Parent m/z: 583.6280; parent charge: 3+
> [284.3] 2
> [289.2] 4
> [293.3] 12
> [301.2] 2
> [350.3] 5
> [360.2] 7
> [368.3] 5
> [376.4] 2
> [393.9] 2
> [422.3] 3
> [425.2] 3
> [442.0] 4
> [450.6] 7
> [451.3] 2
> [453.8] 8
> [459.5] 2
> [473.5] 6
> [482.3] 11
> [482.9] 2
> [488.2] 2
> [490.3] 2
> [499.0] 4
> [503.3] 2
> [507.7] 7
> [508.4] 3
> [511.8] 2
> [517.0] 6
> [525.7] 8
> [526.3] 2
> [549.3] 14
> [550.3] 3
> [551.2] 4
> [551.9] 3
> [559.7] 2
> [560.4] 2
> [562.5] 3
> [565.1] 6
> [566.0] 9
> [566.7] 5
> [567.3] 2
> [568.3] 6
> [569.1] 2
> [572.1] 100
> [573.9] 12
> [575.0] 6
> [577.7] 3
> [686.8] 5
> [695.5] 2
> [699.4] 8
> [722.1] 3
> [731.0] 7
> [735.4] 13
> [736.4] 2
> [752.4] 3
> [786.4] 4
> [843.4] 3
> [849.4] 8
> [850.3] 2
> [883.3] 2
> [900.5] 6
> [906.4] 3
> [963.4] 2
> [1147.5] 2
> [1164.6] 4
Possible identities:
#1 (+229.16)-GYVWNGGSNPQANR (99%)
Error: +1.6 ppm; Cleavages seen: 10 of 13; Order not shown by the fragments: G1-V3, N13-R14
Identified fragments:
y2: 289.2
y5^2: 293.3
y3: 360.2
y9^2: 450.6
b7^2: 482.3
y4: 488.2
y10^2: 507.7
b3: 549.3
b3 iso1: 550.3
y5-18: 567.3
y5-17: 568.3
b9-18^2: 573.9
y6: 699.4
b12^2: 731.0
b4: 735.4
b4 iso1: 736.4
y7: 786.4
y8: 843.4
b5: 849.4
b5 iso1: 850.3
y9: 900.5
b6: 906.4
b9: 1164.6

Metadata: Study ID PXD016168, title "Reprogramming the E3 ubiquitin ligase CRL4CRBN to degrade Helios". Derived from Homo sapiens. The sample: run type: fraction series; strain: Jurkat; material: cells; health: T-cell acute lymphoblastic leukemia cell line; time: 4 hours; tmt channels: vehicle (DMSO) x3, ALV1 1 µM, ALV2 1 µM; fraction: 2. Protease: trypsin. The mass spectrometer used was Orbitrap Fusion Lumos, with CID as the fragmentation method. Fragment masses are of low resolution, good to about 0.5 m/z.